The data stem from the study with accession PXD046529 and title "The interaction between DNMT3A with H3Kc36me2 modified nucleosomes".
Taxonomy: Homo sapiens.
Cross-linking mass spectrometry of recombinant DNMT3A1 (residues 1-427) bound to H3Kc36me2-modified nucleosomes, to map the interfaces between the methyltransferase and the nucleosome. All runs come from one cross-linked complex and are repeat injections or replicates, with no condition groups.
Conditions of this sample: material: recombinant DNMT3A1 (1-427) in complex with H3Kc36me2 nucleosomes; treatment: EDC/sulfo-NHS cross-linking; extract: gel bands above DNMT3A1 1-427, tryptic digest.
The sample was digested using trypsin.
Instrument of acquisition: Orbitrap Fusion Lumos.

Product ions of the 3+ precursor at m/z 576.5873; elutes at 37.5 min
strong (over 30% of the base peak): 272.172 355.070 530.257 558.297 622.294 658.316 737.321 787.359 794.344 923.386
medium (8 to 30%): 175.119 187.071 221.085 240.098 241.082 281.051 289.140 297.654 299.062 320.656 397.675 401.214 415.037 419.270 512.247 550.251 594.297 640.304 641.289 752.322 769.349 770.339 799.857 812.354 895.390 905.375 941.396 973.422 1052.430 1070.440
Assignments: 272.172 = y2, 923.386 = b8-H2O, 530.257 = y4, 658.316 = y5, 794.344 = b7-H2O, 737.321 = b6-H2O, 787.359 = y6, 622.294 = b5-H2O, 941.396 = b8, 641.289 = y5-NH3, 401.214 = y3, 1052.430 = b9-H2O, 1070.440 = b9, 769.349 = y6-H2O, 640.304 = b5, 241.082 = b2-H2O, 320.656 = b5(2+), 397.675 = b7-H2O(2+), 799.857 = y13(2+), 812.354 = b7, 187.071 = int GE, 175.119 = y1, 512.247 = y4-H2O, 973.422 = y8
Suggested sequence: EED(-h2o)RKDGEEQEEPR (doubtful); else EE(-h2o)DRKDGEEQEEPR (doubtful); else EEDRKD(-h2o)GEEQEEPR (doubtful)
Precursor neutral mass: 1726.740 Da